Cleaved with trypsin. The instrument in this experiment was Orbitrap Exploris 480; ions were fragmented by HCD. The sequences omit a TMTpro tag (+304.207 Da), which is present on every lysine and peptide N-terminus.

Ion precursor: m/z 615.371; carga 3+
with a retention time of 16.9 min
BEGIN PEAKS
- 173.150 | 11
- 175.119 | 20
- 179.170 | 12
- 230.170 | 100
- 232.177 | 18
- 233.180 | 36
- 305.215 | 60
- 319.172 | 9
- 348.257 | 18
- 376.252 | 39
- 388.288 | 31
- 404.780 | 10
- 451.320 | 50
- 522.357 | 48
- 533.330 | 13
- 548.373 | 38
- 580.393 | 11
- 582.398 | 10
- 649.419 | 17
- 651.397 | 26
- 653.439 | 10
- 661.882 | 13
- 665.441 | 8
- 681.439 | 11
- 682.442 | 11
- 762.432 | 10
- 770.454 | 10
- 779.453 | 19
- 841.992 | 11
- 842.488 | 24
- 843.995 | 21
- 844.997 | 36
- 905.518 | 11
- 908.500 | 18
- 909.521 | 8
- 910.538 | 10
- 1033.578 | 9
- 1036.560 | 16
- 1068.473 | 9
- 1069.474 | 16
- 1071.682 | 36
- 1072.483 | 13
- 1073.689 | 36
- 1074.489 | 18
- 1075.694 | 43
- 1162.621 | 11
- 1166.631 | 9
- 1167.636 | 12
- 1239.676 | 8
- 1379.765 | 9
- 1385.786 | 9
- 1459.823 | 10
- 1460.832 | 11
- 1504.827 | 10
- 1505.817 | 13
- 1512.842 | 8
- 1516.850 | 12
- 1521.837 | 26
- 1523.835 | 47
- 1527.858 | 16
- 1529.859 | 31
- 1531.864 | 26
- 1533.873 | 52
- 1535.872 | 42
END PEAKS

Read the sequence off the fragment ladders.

The precursor at m/z 615.371 with charge 3+ has a neutral mass of 1843.091 Da.

Stepping through the y ions from the C-terminus, beginning from water plus a proton (19.018):
y1 451.320: +432.302 = K(+304.21)
y2 522.357: +71.037 = A
y3 651.397: +129.040 = E
y4 779.453: +128.056 = Q
y5 908.500: +129.047 = E
y6 1036.560: +128.060 = Q
Gap between the last y ion and the whole peptide (MH+): 807.54 = a gap consistent with A + K(+304.21), after taking off the terminal +304.21

The steps fix [807.54 Da]QEQEAK, where a mass stands for residues that they leave open.

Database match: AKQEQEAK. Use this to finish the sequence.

The gap of 807.54 is [TMTpro]-AK[TMTpro], calculated 807.546.
Whole peptide: calculated 1843.098 Da, measured 1843.091.

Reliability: 0.99
Ion assignments: 305.22 intact tag, 348.26 a1, 376.25 b1, 404.78 b2²⁺, 451.32 y1, 522.36 y2, 533.33 b4²⁺, 651.40 y3, 661.88 b6²⁺, 762.43 y4-NH3, 779.45 y4, 908.50 y5, 1036.56 y6